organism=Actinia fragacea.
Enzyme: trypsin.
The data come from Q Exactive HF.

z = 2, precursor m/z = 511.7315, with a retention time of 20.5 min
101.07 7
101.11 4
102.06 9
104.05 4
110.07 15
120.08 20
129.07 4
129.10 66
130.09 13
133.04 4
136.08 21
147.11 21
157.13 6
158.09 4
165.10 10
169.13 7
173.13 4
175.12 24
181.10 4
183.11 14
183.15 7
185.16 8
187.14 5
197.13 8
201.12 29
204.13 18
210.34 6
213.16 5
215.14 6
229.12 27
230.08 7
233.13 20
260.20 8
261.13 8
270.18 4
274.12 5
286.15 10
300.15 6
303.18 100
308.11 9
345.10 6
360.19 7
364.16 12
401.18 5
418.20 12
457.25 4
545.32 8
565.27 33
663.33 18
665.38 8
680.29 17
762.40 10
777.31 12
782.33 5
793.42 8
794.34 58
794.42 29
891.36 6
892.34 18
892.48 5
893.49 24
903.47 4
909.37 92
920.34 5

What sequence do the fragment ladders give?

From precursor m/z 511.7315 and charge 2+, the neutral mass comes to 1021.448 Da.

From the C-terminus, the y series, with water plus one proton (19.018) as its origin:
y1 175.12: +156.10 = R
y2 303.18: +128.06 = Q
y3 418.20: +115.02 = D
y4 565.27: +147.07 = F
y5 680.29: +115.02 = D
y6 794.34: +114.05 = N
y7 909.37: +115.03 = D
From the end of the y ladder to the whole peptide (MH+): 113.09 = L/I

The matched peptide is IDNDFDQR, calculated mass 1021.446 Da. The mass differences alone cannot distinguish L from I.

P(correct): 99%
Interpreted peaks: {"y(2)": 303.18, "y(7)": 909.37, "y(6)": 794.34, "y(4)": 565.27, "a(2)": 201.12, "b(2)": 229.12, "y(1)": 175.12, "imm. F": 120.08, "y(7)-NH3": 892.34, "y(5)": 680.29, "y(3)": 418.20, "y(6)-NH3": 777.31, "y(2)-NH3": 286.15, "DN internal": 230.08, "imm. Q": 101.07, "DND internal": 345.10, "y(7)-H2O": 891.36, "y(3)-NH3": 401.18, "y(1)-NH3": 158.09}